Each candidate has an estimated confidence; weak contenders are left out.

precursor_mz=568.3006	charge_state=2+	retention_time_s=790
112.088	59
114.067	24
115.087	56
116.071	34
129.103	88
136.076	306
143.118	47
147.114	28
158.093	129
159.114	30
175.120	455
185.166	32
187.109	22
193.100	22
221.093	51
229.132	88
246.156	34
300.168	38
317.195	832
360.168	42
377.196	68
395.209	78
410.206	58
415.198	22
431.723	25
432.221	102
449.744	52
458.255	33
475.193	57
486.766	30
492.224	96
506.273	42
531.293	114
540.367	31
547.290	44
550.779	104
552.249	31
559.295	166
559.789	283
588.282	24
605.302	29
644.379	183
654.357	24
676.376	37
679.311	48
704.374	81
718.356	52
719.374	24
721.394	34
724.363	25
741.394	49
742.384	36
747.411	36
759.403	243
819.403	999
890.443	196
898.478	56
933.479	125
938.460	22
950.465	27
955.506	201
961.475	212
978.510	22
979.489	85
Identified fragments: 175.120 y1 +R, 246.156 y2 +A, 317.195 y3 +A, 432.221 y4 +D, 531.293 y5 +V, 644.379 y6 +L, 759.403 y7 +D, 458.255 y8^2+ +R, 486.766 y9^2+ +G, 221.093 b2 +YG, 377.196 b3 +R, 492.224 b4 +D, 605.302 b5 +L, 704.374 b6 +V, 819.403 b7 +D, 410.206 b7^2+, 890.443 b8 +A, 961.475 b9 +A, 158.093 y1-17, 229.132 y2-17, 300.168 y3-17, 415.198 y4-17, 741.394 y7-18, 742.384 y7-17, 898.478 y8-17, 449.744 y8-17^2+, 955.506 y9-17, 360.168 b3-17, 475.193 b4-17, 588.282 b5-17, 193.100 a2, 933.479 a9, 559.295 p-18^2+, 559.789 p-17^2+, 112.088 imm. R-17, 136.076 imm. Y
Likeliest peptide: YGRDLVDAAR [almost certain]
Theoretical neutral mass: 1134.5782 Da
Backbone bonds with an ion: 9 of 9
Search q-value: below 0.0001

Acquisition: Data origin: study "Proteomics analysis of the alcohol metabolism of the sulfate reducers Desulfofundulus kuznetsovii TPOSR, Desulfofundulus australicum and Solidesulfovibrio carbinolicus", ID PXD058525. Sample details: material: cells; genotype: wild type; treatment: electron donor: ethanol; dose: 20 mM; medium: sulfate basal medium with cobalt and vitamin B12; time: mid-exponential phase. The digesting enzyme was trypsin. Peptides were fragmented with HCD and the spectra were recorded on Orbitrap Exploris 480.